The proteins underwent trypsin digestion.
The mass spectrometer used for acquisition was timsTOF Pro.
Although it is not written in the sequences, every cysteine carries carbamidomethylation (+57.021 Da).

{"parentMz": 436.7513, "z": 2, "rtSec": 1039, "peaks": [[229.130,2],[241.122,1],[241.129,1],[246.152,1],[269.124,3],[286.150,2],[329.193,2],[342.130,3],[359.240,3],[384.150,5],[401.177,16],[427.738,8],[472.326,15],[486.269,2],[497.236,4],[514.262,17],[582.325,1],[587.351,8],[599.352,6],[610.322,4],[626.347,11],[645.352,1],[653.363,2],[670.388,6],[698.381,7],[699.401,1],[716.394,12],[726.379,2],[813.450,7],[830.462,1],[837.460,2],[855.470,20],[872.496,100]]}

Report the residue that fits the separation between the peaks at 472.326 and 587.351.
Gap: 115.025 | Match: aspartate (D) | Residue mass: 115.027

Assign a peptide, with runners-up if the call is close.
{"REDLIAR": "confident"}

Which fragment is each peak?
359.240 → y3
472.326 → y4
587.351 → y5
716.394 → y6
286.150 → b2
401.177 → b3
514.262 → b4
698.381 → b6
229.130 → y2-NH3
269.124 → b2-NH3
384.150 → b3-NH3
497.236 → b4-NH3
610.322 → b5-NH3
486.269 → a4
670.388 → a6
872.496 → precursor

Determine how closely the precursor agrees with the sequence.
The m/z should be 436.7511 in theory, so the error is +0.6 ppm.